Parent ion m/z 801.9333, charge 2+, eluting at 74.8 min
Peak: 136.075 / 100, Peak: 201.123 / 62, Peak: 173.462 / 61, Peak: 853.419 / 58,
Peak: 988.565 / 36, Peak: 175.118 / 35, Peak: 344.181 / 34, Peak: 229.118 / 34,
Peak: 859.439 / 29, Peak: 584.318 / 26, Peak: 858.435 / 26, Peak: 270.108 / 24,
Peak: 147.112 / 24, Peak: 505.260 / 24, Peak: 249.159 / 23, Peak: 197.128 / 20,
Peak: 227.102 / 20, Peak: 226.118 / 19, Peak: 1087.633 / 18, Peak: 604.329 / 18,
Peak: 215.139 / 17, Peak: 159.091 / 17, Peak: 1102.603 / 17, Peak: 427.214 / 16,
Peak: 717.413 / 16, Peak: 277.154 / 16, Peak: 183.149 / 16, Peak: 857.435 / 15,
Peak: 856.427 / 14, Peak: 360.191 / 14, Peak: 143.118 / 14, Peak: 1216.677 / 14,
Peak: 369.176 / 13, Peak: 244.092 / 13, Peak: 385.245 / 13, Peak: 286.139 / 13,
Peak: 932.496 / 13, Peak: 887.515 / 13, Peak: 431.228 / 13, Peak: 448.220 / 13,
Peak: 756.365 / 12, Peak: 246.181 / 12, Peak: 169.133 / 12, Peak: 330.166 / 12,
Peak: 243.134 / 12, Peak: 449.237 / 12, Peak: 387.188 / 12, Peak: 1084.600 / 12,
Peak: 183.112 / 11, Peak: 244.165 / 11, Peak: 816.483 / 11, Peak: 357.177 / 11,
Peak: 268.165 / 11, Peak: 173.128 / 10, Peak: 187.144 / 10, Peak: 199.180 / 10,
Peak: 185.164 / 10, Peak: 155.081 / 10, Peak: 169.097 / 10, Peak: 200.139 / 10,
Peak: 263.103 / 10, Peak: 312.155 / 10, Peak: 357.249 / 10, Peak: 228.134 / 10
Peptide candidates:
1. DLGTEVTAVLVGSDVK | near certain, 99%
Mods: none
Calculated monoisotopic mass: 1601.8512 Da
Explained intensity: 31%
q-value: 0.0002
Precursor neutral mass: 1601.852 Da
Stretches of unproven order: D1-L2, G12-D14
Fragment ions: y1 (147.112) | a2 (201.123) | b2 (229.118) | y2 (246.181) | b3 (286.139) | internal TEV-H2O (312.155) | internal TEV (330.166) | y3-NH3 (344.181) | b4-H2O (369.176) | internal TAVL (385.245) | b4 (387.188) | y5 (505.260) | y6 (604.329) | y7 (717.413) | y8 (816.483) | y9 (887.515) | y10 (988.565) | y11 (1087.633) | y12 (1216.677)

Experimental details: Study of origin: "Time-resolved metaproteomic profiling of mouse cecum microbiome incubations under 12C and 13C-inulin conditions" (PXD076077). Cecal microbial cells incubated anaerobically at 37 °C in 10-fold diluted Gifu medium with 4 g/l inulin or U-13C-inulin; proteins trypsin-digested; label-free DDA LC-MS/MS on Orbitrap Fusion. Proteins were digested with trypsin. How were the spectra acquired? On Orbitrap Fusion, using HCD.